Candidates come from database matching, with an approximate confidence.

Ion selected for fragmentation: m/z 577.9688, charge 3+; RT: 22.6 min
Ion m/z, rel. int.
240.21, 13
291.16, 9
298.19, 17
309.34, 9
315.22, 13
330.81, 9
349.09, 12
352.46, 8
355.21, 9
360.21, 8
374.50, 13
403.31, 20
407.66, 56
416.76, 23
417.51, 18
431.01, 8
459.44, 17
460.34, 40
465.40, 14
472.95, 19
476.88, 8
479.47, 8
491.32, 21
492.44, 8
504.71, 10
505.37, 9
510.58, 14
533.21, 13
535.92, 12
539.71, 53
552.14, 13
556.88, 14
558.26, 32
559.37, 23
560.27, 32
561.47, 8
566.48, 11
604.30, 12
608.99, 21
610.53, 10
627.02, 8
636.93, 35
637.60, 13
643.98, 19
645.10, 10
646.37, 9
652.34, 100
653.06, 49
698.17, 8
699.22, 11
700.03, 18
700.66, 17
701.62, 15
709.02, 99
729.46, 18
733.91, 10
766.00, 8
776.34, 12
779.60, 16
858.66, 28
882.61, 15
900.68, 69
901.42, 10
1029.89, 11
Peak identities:
| m/z | ion |
|---|---|
| 403.31 | y3 +LN(+0.98)R |
| 460.34 | y4 +G |
| 352.46 | y6++ +KD |
| 416.76 | y7++ +E |
| 608.99 | y10++ +IRD |
| 652.34 | y11++ +S |
| 709.02 | y12++ +I |
| 539.71 | y14+++ +SL |
| 900.68 | b8 |
| 636.93 | b11++ +EKD |
| 779.60 | b14++ +GLN(+0.98) |
| 298.19 | b3-H2O |
Peptide call: DSLISIRDEKDGLN(+0.98)R
Posterior probability: 95%
Alternatives: none in contention
Mods: deamidation on N14 | Elemental formula: C71H122N22O28 | Monoisotopic mass: 1730.8799 Da | Precursor error: +2.7 ppm | Share of listed intensity explained: 39% | Source protein: Metabotropic glutamate receptor 1 (Grm1, P97772) | Organism: Mus musculus | Precursor neutral mass: 1730.885 Da | Residues whose order the peaks leave open: S2-L3, I6-D8, K10-D11, L13-N14

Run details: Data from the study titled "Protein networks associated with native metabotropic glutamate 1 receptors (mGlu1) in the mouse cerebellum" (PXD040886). Organism: Mus musculus. Conditions of this sample: material: cerebellum; genotype: wild type; treatment: immunoprecipitation with anti-mGlu1α antibody. The protease here was trypsin. These are CID spectra acquired on LTQ Orbitrap. MS2 resolution: low (0.5 m/z tolerance).